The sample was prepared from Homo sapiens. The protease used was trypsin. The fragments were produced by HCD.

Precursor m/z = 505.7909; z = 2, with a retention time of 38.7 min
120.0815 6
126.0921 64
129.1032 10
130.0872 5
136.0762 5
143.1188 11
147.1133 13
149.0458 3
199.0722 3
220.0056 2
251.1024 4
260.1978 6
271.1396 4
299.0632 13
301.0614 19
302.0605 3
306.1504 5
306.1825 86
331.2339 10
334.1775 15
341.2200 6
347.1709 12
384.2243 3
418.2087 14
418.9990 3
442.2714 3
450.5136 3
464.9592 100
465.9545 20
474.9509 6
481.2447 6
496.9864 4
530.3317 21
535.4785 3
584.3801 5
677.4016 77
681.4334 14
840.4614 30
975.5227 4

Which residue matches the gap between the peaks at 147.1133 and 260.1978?
For a gap of 113.0845, the match is leucine or isoleucine (L/I), with residue mass 113.0841.

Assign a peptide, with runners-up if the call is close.
(+42.01)-KYFAQALK (confidence 90%) / K(+42.01)YFAQALK (confidence 5%)
Same sequence; the site is what is uncertain.

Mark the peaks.
y1 147.1133
y2 260.1978
y3 331.2339
y5 530.3317
y6 677.4016
y7 840.4614
b2 334.1775
b3 481.2447
y1-H2O 129.1032
y1-NH3 130.0872
y4-NH3 442.2714
a1 143.1188
a2 306.1825
int(AQA) 271.1396
int(FAQ) 347.1709
int(AQAL) 384.2243
int(FAQA) 418.2087
imm(F) 120.0815
imm(Y) 136.0762

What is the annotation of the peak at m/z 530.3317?
Peak at m/z 530.3317, assigned y5: the last 5 residues (AQALK), charge 1+.

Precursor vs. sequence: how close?
The calculated m/z equals 505.7871; accordingly, the error equals +7.5 ppm.